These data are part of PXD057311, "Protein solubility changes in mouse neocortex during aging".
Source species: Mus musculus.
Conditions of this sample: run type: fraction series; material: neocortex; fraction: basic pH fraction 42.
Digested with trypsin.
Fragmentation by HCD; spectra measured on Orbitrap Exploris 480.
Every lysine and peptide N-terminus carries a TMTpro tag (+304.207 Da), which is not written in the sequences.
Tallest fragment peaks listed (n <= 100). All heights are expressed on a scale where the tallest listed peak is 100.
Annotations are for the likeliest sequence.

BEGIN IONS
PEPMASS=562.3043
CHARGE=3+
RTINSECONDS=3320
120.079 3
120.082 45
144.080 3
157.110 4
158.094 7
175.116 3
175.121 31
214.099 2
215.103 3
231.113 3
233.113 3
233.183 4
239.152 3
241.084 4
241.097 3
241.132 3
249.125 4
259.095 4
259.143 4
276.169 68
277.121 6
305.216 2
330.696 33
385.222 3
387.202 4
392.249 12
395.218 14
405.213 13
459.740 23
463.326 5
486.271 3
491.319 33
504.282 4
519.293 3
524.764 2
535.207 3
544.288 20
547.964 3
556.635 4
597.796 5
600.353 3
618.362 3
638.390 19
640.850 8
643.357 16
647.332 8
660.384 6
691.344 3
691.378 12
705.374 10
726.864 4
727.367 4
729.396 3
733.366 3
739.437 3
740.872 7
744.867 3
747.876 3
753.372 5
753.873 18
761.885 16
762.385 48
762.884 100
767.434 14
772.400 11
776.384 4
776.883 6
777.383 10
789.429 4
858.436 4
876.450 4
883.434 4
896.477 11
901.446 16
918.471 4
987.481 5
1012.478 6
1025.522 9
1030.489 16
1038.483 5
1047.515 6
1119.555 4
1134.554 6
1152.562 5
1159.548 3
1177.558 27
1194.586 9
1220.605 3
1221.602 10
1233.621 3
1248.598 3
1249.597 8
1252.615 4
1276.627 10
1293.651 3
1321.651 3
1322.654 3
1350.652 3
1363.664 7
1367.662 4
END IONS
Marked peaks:
- imm. F, 120.082
- y1-H2O, 157.110
- y1-NH3, 158.094
- y1, 175.121
- int EE-H2O, 241.084
- int FE-CO, 249.125
- int EE, 259.095
- y2-NH3, 259.143
- y2, 276.169
- int FE, 277.121
- tag ion, 305.216
- y5++, 330.696
- int EVR, 385.222
- y3-H2O, 387.202
- b1, 392.249
- y6++, 395.218
- y3, 405.213
- y7++, 459.740
- a2, 463.326
- int VRET, 486.271
- b2, 491.319
- int FEEE, 535.207
- y4-NH3, 544.288
- precursor-NH3+++, 556.635
- y9++, 597.796
- b3, 638.390
- b8++, 640.850
- y5-NH3, 643.357
- y10++, 647.332
- y5, 660.384
- b9++, 705.374
- a4, 739.437
- b4, 767.434
- y6-NH3, 772.400
- y6, 789.429
- b5, 896.477
- y7-NH3, 901.446
- y7, 918.471
- b6, 1025.522
- y8-NH3, 1030.489
- y8, 1047.515
- y9-NH3, 1177.558
- y9, 1194.586
- y10-NH3, 1276.627
- y10, 1293.651
Interpretation: SVFEEEVRETR (firm, 99%)
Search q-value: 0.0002
Protein match: Lamin-B2 (Lmnb2, P21619)
Position in protein: 202-212
Protein's organism: Mus musculus